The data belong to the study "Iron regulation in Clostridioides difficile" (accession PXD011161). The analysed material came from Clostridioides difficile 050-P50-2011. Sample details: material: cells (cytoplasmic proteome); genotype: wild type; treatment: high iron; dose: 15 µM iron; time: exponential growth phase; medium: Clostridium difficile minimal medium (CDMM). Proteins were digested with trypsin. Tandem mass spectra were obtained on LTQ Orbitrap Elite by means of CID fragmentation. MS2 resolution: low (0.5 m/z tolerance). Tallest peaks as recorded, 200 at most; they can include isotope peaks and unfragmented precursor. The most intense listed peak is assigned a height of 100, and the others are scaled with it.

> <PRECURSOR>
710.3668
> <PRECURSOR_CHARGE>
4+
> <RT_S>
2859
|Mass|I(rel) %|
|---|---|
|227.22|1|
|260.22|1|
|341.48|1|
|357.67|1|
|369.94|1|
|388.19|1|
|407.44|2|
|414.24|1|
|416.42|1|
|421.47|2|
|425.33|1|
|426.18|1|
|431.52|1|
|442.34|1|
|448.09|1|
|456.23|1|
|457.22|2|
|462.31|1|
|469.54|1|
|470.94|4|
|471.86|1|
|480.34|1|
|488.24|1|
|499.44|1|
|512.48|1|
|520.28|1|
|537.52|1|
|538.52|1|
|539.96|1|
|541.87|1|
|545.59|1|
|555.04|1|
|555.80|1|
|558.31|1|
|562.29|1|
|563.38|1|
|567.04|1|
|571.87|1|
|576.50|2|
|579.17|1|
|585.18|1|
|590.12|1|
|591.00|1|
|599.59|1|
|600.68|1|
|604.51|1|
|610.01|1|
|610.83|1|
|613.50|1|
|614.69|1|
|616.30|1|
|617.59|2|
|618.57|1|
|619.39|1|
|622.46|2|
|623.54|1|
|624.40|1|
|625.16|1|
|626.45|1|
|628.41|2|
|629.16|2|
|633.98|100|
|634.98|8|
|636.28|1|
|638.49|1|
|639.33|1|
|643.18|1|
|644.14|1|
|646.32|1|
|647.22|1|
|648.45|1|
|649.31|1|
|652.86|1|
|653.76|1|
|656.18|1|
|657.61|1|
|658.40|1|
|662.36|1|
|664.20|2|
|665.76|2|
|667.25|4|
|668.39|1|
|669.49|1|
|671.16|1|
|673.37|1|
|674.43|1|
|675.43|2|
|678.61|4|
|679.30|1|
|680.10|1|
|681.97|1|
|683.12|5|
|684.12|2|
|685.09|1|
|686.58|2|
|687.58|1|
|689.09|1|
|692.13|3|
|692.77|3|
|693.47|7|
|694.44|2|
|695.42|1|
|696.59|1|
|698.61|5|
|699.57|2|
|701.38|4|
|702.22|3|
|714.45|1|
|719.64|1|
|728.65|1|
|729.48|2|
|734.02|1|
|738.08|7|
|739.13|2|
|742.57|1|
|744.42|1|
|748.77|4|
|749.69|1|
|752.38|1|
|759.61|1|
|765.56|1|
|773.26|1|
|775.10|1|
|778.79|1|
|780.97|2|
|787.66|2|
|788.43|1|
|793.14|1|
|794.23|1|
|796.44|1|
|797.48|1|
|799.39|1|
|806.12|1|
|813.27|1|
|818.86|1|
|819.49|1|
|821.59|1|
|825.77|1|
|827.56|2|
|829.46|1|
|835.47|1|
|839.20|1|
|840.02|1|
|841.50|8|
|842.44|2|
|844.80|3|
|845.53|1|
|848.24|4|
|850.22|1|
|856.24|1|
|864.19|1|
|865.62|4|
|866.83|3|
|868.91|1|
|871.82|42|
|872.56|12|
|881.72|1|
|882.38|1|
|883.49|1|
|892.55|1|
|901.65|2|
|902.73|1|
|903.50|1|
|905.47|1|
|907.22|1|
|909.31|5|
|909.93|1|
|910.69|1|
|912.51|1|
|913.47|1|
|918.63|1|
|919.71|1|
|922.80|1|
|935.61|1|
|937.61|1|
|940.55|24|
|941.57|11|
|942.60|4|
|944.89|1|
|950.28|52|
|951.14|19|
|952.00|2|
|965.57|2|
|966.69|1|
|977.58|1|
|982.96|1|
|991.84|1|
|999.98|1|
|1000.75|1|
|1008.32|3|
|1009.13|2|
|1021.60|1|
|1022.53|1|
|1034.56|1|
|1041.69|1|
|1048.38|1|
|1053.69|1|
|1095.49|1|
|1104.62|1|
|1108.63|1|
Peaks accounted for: 470.94: b9++; 683.12: b13++; 787.66: y13++; 871.82: y23+++; 940.55: b9+; 941.57: b9+ iso1; 950.28: y16++
Putative peptide: ILASNKDVVPNNVEENNEQDKVEIK - 0.99
Molecular formula: C120H200N34O45
Theoretical neutral mass: 2837.4407 Da
Explained intensity: 27%
Bonds covered: 4 of 24
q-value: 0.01
Order not fixed by the main ion series: A3-V9, P10-N12, E14-K25